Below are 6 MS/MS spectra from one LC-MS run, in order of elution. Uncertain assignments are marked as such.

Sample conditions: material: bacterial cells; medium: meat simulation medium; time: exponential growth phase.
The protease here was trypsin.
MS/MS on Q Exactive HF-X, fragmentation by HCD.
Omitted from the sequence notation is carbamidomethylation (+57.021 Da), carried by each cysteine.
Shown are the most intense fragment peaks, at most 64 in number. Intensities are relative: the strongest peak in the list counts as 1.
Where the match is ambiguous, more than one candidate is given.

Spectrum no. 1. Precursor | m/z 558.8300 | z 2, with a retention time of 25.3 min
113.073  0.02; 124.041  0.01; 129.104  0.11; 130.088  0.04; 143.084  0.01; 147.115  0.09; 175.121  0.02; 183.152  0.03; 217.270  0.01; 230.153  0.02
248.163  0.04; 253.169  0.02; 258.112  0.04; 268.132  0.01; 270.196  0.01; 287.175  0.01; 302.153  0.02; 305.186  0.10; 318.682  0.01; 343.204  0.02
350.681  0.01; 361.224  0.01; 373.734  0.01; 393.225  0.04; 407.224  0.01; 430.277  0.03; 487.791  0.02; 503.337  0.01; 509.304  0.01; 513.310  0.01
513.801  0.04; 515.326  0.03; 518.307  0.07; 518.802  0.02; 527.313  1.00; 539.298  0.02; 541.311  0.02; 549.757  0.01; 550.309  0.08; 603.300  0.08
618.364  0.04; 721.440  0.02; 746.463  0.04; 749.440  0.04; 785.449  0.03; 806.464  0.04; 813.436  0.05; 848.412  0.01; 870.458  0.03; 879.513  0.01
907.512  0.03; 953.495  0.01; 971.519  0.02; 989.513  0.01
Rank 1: AADIKDVTKR (0.90)
Fragment matches: 258.112 is b(3), 618.364 is y(5), 746.463 is y(6), 430.277 is y(7)^2, 175.121 is y(1), 487.791 is y(8)^2, 503.337 is y(4), 143.084 is b(2), 373.734 is y(6)^2

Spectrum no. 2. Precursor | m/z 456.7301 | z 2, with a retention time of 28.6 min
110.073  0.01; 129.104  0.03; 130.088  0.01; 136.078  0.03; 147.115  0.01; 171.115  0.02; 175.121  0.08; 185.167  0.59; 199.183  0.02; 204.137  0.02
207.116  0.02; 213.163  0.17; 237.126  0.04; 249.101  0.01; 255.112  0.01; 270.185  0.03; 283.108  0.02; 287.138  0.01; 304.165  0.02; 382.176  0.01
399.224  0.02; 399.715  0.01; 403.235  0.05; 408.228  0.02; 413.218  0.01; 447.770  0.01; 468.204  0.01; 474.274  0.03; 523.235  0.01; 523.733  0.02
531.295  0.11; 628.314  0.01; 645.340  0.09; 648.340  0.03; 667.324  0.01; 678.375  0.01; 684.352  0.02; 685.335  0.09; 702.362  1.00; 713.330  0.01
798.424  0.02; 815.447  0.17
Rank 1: TYASDSIR (0.90)
Fragment matches: 175.121 is y(1), 237.126 is a(2), 136.078 is imm. Y, 648.340 is y(6)

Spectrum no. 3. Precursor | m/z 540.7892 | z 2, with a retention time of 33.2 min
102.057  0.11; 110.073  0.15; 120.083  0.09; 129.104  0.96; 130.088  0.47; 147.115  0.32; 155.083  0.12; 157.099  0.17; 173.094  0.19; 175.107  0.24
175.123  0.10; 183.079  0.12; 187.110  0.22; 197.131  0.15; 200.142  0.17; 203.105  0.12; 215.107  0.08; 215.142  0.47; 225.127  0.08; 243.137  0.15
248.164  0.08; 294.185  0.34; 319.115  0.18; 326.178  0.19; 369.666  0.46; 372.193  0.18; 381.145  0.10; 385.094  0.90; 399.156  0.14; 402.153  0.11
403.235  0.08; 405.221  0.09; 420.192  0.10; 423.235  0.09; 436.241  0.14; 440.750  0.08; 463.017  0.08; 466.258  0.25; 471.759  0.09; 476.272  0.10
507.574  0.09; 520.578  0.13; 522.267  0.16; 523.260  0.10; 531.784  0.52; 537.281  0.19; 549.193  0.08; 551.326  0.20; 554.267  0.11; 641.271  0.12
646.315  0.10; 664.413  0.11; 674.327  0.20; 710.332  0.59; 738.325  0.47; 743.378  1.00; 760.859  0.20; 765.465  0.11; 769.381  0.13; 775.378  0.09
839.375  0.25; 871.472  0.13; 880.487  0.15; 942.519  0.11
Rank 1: EADTLKEFK (0.99)
Fragment matches: 129.104 is y(1)-H2O, 531.784 is precursor-H2O^2, 130.088 is y(1)-NH3, 294.185 is y(2), 147.115 is y(1), 551.326 is y(4), 173.094 is a(2), 880.487 is y(7), 399.156 is b(4)-H2O, 769.381 is b(7)-H2O, 183.079 is b(2)-H2O, 102.057 is a(1), 664.413 is y(5), 765.465 is y(6), 476.272 is y(8)^2, 405.221 is y(3)-H2O, 120.083 is imm. F, 440.750 is y(7)^2

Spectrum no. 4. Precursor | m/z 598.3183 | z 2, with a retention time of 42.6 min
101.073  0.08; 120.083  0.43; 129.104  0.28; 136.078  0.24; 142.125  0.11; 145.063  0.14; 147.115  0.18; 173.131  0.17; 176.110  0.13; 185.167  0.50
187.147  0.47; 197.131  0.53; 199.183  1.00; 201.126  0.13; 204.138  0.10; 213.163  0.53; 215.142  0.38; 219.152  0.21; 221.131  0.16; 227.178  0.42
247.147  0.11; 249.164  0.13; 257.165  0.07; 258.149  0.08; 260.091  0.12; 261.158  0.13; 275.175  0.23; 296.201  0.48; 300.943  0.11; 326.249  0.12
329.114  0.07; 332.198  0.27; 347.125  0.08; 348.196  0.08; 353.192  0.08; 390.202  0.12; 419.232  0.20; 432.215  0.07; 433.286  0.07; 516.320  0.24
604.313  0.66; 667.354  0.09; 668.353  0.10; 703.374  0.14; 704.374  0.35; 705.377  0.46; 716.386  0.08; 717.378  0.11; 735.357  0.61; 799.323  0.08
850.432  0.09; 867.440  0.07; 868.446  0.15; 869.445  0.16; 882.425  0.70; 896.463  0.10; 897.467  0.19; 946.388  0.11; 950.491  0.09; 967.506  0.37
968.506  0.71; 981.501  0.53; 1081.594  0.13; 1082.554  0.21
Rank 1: ITVFMGQSGAGK (0.75); LTVFMGQSGAGK (0.25)
Fragment matches for the leading candidate: 882.425 is y(9), 604.313 is y(7), 735.357 is y(8), 981.501 is y(10), 197.131 is b(2)-H2O, 296.201 is b(3)-H2O, 187.147 is a(2), 120.083 is imm. F, 215.142 is b(2), 129.104 is y(1)-H2O, 332.198 is y(4), 275.175 is y(3), 1082.554 is y(11), 419.232 is y(5), 147.115 is y(1), 204.138 is y(2), 348.196 is internal-TVF, 258.149 is y(3)-NH3, 101.073 is imm. Q, 257.165 is y(3)-H2O

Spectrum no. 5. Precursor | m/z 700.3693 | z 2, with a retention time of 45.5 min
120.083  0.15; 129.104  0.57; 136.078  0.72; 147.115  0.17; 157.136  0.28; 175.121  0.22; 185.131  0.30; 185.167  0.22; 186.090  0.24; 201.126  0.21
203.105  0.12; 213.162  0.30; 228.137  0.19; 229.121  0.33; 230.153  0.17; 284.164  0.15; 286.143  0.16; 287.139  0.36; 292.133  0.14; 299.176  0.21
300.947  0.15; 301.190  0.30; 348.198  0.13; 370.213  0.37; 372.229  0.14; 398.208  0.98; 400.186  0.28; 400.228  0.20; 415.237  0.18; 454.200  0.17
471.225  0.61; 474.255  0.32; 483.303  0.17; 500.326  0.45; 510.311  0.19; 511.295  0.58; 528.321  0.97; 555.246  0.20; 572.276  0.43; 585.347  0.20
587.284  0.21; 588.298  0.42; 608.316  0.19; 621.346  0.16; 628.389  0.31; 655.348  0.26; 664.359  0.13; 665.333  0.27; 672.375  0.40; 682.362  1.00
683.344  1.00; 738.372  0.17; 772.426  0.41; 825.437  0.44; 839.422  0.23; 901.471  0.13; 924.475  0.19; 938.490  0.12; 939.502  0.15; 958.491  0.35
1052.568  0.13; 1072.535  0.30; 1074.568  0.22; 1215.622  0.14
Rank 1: LAYQM(+15.99)ELTSLSK (0.90)
Fragment matches: 136.078 is imm. Y, 185.131 is b(2), 157.136 is a(2), 924.475 is y(8), 147.115 is y(1), 348.198 is b(3)

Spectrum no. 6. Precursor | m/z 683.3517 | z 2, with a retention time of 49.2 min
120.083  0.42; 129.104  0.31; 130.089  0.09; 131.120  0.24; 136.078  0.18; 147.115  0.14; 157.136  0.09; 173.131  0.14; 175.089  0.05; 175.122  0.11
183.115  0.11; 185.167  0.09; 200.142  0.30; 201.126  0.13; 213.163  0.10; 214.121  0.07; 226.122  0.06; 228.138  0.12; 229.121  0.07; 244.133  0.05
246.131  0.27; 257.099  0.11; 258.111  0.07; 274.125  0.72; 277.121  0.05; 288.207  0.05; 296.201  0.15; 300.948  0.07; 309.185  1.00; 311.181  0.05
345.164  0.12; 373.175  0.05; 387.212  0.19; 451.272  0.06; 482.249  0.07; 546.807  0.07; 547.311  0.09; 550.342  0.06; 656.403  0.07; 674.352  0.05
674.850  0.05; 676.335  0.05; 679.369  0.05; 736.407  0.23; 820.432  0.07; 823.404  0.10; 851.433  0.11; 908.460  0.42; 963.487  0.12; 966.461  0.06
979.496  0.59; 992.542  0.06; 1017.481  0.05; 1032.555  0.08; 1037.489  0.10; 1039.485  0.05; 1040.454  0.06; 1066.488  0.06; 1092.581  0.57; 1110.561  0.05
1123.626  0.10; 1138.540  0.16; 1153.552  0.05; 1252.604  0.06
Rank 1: ICLAGDGEVYLR (0.99)
Fragment matches: 274.125 is b(2), 979.496 is y(9), 1092.581 is y(10), 908.460 is y(8), 246.131 is a(2), 736.407 is y(6), 387.212 is b(3), 136.078 is imm. Y, 345.164 is internal-CLA, 175.122 is y(1), 851.433 is y(7), 1252.604 is y(11), 550.342 is y(4), 451.272 is y(3), 674.850 is precursor-H2O^2+i, 674.352 is precursor-H2O^2, 288.207 is y(2)